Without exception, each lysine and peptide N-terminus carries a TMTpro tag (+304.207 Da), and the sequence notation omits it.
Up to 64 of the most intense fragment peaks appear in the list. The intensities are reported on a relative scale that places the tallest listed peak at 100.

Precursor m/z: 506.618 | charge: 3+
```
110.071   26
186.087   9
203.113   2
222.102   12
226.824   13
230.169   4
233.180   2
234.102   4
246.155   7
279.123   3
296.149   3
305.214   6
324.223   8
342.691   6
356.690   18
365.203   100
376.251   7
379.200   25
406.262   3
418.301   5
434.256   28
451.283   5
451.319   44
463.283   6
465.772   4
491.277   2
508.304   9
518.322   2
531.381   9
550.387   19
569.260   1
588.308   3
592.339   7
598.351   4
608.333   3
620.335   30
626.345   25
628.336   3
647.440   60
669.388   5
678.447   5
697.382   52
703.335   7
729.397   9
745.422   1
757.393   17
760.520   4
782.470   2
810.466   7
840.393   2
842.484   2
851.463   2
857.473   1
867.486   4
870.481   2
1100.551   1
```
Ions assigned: {"110.071": "H immonium", "531.381": "b_2", "246.155": "y_2", "703.335": "y_6", "305.214": "whole tag", "678.447": "b_3", "418.301": "b_1", "465.772": "b_5²⁺", "588.308": "y_5", "628.336": "b_8-NH3²⁺", "840.393": "y_7", "1100.551": "y_9"}
Peptide candidates:
  ILFHDLNDAR 90%
Modifications: only the fixed ones; Elemental formula: C62[13C]7H109N17[15N]2O19; Theoretical neutral mass: 1516.8323 Da; Cleavages seen: 6 of 9; Protein's organism: Bdellovibrio bacteriovorus; Observed mass: 1516.832 Da; Residues whose order the peaks leave open: L6-D8, A9-R10
Likely co-fragmented peptide: EWHLPVK/3 at m/z 506.31, with y_1 451.319, y_2 550.387, b_2 620.335, y_3 647.440, b_3 757.393, y_4 760.520, b_4 870.481

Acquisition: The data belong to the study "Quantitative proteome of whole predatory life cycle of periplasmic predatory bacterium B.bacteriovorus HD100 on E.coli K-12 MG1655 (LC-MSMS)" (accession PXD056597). Origin (species): Bdellovibrio bacteriovorus HD100. The study measures the proteome of the predatory bacterium Bdellovibrio bacteriovorus HD100 across its whole predatory life cycle on Escherichia coli K-12 MG1655 prey, sampling from 15 min to 7 h after mixing, plus attack-phase predator and prey-only controls. Each biological replicate (five in total) was TMTpro 18-plex labelled with a pooled reference, then fractionated at high pH before LC-MS/MS. Sample details: strain: HD100 and K-12 MG1655; material: cell pellet; genotype: wild type; medium: Ca/HEPES buffer. Proteolysis: trypsin. Instrument used: Orbitrap Fusion Lumos.